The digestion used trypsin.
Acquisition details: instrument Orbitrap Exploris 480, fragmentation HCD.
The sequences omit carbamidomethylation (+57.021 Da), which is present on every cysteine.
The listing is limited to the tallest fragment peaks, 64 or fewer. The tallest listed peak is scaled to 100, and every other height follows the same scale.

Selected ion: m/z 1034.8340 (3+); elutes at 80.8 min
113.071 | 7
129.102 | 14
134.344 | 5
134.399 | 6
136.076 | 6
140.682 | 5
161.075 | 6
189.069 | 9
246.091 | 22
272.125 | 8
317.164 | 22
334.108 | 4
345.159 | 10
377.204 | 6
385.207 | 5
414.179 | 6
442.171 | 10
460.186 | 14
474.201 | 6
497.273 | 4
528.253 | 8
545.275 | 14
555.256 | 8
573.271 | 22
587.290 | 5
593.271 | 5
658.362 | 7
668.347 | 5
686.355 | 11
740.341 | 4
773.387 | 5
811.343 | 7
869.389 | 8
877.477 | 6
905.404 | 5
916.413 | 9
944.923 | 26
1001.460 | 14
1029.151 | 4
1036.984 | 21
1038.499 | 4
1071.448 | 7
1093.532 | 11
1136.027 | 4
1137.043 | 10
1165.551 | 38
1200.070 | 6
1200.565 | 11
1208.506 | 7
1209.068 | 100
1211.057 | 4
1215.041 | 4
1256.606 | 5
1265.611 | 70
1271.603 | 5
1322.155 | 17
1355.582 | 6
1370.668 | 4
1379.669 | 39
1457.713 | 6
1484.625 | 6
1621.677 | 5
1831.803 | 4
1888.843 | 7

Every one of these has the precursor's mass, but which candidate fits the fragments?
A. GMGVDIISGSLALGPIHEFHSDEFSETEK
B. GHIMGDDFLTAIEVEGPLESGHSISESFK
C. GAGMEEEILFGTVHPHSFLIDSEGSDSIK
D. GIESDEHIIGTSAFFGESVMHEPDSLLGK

Answer: A, GMGVDIISGSLALGPIHEFHSDEFSETEK. Matches among the b and y ions: 30 for A, 1 for B, 0 for C and 1 for D.

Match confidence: firm
Ion assignments: [(129.102, "y1-H2O"), (161.075, "a2"), (189.069, "b2"), (246.091, "b3"), (272.125, "int GVD"), (317.164, "a4"), (345.159, "b4"), (377.204, "y3"), (385.207, "int GVDI"), (414.179, "int HEF"), (460.186, "b5"), (545.275, "a6"), (555.256, "b6-H2O"), (573.271, "b6"), (658.362, "a7"), (668.347, "b7-H2O"), (686.355, "b7"), (740.341, "y6"), (773.387, "b8"), (811.343, "y13(2+)"), (869.389, "y7"), (916.413, "y15(2+)"), (944.923, "y16(2+)"), (1001.460, "y17(2+)"), (1029.151, "p-NH3(3+)"), (1036.984, "y18(2+)"), (1071.448, "y9"), (1093.532, "y19(2+)"), (1137.043, "y20(2+)"), (1165.551, "y21(2+)"), (1200.070, "y22-H2O(2+)"), (1200.565, "y22-NH3(2+)"), (1208.506, "y10"), (1209.068, "y22(2+)"), (1256.606, "y23-H2O(2+)"), (1265.611, "y23(2+)"), (1322.155, "y24(2+)"), (1355.582, "y11"), (1370.668, "y25-H2O(2+)"), (1379.669, "y25(2+)"), (1457.713, "y27(2+)"), (1484.625, "y12"), (1621.677, "y13"), (1831.803, "y15"), (1888.843, "y16")]